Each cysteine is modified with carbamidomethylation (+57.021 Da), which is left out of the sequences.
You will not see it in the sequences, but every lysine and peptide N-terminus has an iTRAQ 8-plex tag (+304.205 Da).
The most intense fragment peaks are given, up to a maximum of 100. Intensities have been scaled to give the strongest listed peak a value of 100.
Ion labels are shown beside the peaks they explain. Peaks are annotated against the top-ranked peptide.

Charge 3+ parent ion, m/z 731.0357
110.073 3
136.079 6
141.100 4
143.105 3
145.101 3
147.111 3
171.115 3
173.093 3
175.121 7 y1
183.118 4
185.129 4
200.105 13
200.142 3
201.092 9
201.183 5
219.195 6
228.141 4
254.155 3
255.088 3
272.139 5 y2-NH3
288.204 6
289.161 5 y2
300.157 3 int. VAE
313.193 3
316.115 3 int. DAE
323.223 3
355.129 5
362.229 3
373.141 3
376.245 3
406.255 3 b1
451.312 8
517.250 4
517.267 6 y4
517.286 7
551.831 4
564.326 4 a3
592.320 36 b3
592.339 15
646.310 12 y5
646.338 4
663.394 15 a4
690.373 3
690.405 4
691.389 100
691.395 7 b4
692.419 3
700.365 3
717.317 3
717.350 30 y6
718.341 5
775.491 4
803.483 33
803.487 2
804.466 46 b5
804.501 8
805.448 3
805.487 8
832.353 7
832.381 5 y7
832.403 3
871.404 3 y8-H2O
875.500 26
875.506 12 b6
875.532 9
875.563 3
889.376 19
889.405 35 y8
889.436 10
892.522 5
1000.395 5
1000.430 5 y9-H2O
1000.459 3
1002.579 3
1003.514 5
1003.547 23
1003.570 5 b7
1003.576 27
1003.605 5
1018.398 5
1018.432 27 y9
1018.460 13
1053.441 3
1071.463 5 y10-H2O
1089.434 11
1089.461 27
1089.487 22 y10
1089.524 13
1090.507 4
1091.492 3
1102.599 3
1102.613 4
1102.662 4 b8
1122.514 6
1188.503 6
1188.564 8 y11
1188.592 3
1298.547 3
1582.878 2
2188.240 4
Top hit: TGEVIAQVAEGDAEDINR (99%)
PTMs: only the fixed ones | Calculated mass: 2190.1071 Da | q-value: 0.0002 | Source protein: aldehyde dehydrogenase (NAD(+)) (Ahy_B01g054897, A0A445AUI1) | Protein positions: 84-101 | Precursor neutral mass: 2190.085 Da | Order not fixed by the main ion series: G2-E3, D15-I16

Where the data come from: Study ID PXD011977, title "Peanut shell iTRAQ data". Sample organism: Arachis hypogaea. Recorded for this sample: run type: fraction series; material: shell; extract: high-pH reversed-phase peptide fraction; itraq channels: mixed treatment conditions. Proteins were subjected to digestion with trypsin. MS instrument: TripleTOF 5600.